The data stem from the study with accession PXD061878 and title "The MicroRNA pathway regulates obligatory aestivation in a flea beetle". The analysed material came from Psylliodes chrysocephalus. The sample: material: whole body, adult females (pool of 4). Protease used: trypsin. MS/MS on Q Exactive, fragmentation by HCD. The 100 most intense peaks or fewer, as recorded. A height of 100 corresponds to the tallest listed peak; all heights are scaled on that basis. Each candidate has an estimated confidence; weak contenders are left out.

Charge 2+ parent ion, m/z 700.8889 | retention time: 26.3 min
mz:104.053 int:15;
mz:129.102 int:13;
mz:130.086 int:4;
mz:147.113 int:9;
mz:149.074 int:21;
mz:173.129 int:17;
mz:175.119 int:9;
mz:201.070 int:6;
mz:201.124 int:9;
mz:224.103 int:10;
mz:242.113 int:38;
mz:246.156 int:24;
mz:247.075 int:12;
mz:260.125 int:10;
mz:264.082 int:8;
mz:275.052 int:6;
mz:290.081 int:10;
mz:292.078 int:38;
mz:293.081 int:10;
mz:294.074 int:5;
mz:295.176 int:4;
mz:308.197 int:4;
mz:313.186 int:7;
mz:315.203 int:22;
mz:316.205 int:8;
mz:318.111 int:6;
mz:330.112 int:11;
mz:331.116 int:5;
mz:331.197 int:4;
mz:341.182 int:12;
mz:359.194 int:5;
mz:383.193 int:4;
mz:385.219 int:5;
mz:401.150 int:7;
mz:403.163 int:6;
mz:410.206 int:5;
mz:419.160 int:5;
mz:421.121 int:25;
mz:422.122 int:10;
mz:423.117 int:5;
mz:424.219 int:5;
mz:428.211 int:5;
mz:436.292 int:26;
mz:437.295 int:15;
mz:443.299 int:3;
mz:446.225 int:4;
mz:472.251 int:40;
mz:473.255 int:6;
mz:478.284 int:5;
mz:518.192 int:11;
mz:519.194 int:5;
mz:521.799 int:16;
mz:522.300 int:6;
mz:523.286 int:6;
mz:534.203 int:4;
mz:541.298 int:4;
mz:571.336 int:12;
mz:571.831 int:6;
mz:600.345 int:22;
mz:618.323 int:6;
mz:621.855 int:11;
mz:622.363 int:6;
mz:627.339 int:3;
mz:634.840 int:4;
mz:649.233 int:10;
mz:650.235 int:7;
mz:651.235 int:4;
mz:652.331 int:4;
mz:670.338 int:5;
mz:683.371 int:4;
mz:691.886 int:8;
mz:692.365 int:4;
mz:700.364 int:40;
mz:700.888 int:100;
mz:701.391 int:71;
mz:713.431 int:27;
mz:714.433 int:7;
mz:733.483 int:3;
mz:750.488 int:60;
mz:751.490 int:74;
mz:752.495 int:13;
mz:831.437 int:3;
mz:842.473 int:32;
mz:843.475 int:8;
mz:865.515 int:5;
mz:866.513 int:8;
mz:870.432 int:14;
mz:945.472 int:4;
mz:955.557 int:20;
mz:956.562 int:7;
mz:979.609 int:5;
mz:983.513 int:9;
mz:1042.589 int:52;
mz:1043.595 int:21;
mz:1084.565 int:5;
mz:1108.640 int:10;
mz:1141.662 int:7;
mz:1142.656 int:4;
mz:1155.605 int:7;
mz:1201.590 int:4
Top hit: GTTVSLELKPEAR, 99%
Modified residues: none | Molecular formula: C60H105N17O21 | Explained intensity: 46% | Cleavages seen: 10 of 12 | Protein's organism: Psylliodes chrysocephalus | Order not fixed by the main ion series: G1-T2, P10-E11
Annotated peaks:
y1: 175.119
b3-H2O: 242.113
y2: 246.156
b3: 260.125
a4: 331.197
b4-H2O: 341.182
b4: 359.194
b5-H2O: 428.211
b5: 446.225
y4: 472.251
y4+i: 473.255
y8^2: 478.284
y9^2: 521.799
y9^2+i: 522.300
b6-H2O: 541.298
y10^2: 571.336
y5: 600.345
y11^2: 621.855
y11^2+i: 622.363
b7-H2O: 670.338
precursor-H2O^2: 691.886
precursor^2: 700.888
precursor^2+i: 701.391
y6: 713.431
y6+i: 714.433
y7: 842.473
y7+i: 843.475
y8: 955.557
y8+i: 956.562
y9: 1042.589
y9+i: 1043.595
y10: 1141.662
y10+i: 1142.656